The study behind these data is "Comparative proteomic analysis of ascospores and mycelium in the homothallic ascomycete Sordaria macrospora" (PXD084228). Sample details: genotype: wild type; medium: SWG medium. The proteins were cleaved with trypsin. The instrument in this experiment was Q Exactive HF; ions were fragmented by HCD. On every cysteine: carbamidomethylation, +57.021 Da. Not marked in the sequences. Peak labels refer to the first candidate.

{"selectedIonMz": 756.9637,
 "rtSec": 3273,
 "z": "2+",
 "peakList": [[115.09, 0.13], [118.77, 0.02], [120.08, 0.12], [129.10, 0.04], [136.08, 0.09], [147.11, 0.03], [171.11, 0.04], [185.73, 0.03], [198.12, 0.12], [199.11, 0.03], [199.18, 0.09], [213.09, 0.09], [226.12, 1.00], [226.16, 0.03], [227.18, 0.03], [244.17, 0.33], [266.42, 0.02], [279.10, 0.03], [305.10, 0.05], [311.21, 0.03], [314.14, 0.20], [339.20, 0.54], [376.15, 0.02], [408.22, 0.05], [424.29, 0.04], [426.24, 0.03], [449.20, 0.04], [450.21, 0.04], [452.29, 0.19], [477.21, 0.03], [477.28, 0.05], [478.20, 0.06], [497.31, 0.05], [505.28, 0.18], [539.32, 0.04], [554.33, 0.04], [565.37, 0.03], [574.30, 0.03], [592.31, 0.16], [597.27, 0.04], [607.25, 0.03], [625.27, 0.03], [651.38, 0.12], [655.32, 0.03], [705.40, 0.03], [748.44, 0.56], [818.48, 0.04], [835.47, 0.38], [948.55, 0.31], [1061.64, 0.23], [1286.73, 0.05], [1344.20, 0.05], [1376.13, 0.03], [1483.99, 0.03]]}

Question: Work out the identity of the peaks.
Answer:
m/z 147.11: y1 +K
m/z 244.17: y2 +P
m/z 497.31: y5 +PGV
m/z 554.33: y6 +G
m/z 651.38: y7 +P
m/z 748.44: y8 +P
m/z 835.47: y9 +S
m/z 948.55: y10 +I
m/z 1061.64: y11 +I
m/z 1286.73: y13 +PQ
m/z 227.18: b2 +LL
m/z 452.29: b4 +PQ
m/z 565.37: b5 +I
m/z 129.10: y1-H2O
m/z 226.16: y2-H2O
m/z 199.18: a2
m/z 424.29: a4
m/z 339.20: LPQ internal
m/z 408.22: PGPGV internal
m/z 505.28: PPGPGV internal
m/z 539.32: PQIIS internal

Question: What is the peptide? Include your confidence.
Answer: {"LLPQIISPPGPGVPK": "99%"}

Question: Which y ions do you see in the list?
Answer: y1, y2, y5, y6, y7, y8, y9, y10, y11 and y13.

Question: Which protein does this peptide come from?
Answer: SGNH hydrolase-type esterase domain-containing protein (SMACR_08835, A0A8S8ZB01), residues 103 to 117.

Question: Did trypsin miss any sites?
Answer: Zero.